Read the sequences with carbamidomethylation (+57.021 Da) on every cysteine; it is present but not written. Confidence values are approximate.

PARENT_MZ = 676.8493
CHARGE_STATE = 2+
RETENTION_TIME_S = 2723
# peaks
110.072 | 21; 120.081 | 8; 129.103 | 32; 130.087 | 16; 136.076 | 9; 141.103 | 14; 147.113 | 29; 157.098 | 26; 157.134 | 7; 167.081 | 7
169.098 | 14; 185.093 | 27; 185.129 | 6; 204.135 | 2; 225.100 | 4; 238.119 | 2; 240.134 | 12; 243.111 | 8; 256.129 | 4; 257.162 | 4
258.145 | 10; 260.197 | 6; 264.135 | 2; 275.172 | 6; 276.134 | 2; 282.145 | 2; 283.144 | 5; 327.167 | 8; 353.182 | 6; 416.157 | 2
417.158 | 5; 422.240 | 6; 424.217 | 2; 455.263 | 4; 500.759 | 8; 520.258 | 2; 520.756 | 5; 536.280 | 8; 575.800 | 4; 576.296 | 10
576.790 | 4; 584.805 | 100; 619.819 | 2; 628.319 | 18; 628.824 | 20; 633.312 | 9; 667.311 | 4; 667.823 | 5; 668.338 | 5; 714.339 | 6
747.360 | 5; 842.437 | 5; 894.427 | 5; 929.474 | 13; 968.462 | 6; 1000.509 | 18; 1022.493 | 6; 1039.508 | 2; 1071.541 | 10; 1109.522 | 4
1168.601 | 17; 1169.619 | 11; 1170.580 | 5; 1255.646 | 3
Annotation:
* 147.113 = y1 +K
* 275.172 = y2 +Q
* 422.240 = y3 +F
* 714.339 = y5 +EY
* 842.437 = y6 +K
* 929.474 = y7 +S
* 1000.509 = y8 +A
* 500.759 = y8²⁺
* 1071.541 = y9 +A
* 536.280 = y9²⁺
* 1168.601 = y10 +P
* 584.805 = y10²⁺
* 1255.646 = y11 +S
* 628.319 = y11²⁺
* 185.093 = b2 +PS
* 282.145 = b3 +P
* 353.182 = b4 +A
* 424.217 = b5 +A
* 129.103 = y1-H2O
* 130.087 = y1-NH3
* 257.162 = y2-H2O
* 258.145 = y2-NH3
* 575.800 = y10-H2O²⁺
* 576.296 = y10-NH3²⁺
* 167.081 = b2-H2O
* 264.135 = b3-H2O
* 157.098 = a2
* 668.338 = prec-NH3²⁺
* 141.103 = int(PA-CO)
* 169.098 = int(PA)
* 238.119 = int(SPA-H2O)
* 240.134 = int(PAA)
* 256.129 = int(SPA)
* 276.134 = int(FQ)
* 327.167 = int(SPAA)
* 455.263 = int(PAASK)
* 120.081 = imm F
* 136.076 = imm Y
* 628.824 = y11²⁺ iso1
Rank 1: PSPAASKEYFQK (confident, 99%)
Elemental formula: C62H93N15O19
Calculated mass: 1351.6772 Da
Mass error: +5.0 ppm
Intensity explained: 78%
Backbone bonds with an ion: 10 of 11
Protein: Thioredoxin-dependent peroxide reductase, mitochondrial (PRDX3, P30048)
Location: 242-253
Order taken from the database: E8-Y9

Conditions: The sample under study is from Homo sapiens. Sample conditions: method: Q Exactive, LC-MS/MS. Digestion of the proteins employed trypsin. The data were collected using HCD fragmentation.